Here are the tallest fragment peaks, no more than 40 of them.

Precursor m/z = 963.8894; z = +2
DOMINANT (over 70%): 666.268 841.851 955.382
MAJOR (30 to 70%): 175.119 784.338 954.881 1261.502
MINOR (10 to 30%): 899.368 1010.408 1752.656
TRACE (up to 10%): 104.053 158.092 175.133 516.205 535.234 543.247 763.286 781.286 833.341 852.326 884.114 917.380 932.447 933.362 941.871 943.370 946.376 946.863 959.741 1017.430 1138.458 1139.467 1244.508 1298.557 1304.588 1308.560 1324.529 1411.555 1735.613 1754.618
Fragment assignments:
* 175.119 = y1 +R
* 666.268 = y6
* 781.286 = y7 +D
* 852.326 = y8 +A
* 1010.408 = y10 +GT
* 1138.458 = y11 +Q
* 1324.529 = y12 +W
* 1411.555 = y13 +S
* 784.338 = y14(2+) +R
* 841.851 = y15(2+) +D
* 899.368 = y16(2+) +D
* 516.205 = b4
* 917.380 = b7 +SWQ
* 1261.502 = b11
* 1752.656 = b16
* 158.092 = y1-NH3
* 763.286 = y7-H2O
* 833.341 = y15-NH3(2+)
* 1735.613 = b16-NH3
* 954.881 = parent-H2O(2+)
* 955.382 = parent-NH3(2+)
* 104.053 = Imm-M
* 1139.467 = y11 M+1
First choice: EDDRSWQGTADGGMMDR (0.99)
Modifications: none | Calculated monoisotopic mass: 1925.7632 Da | Precursor error: +0.5 ppm | Intensity explained: 88% | Cleavages seen: 11 of 16 | Protein: Scaffold attachment factor B1 (SAFB, Q15424) | Position in protein: 828-844 | Protein's organism: Homo sapiens | Stretches of unproven order: G8-T9, G12-D16

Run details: This one is from Homo sapiens. The sample: extract: whole proteome; method: triplex SILAC (light/medium/heavy), basic reversed-phase fractionation, Q Exactive; silac mix: light lenalidomide 1 uM, medium lenalidomide 10 uM, heavy DMSO; fraction: 09. Enzyme used for proteolysis: trypsin. Precursors were fragmented using HCD.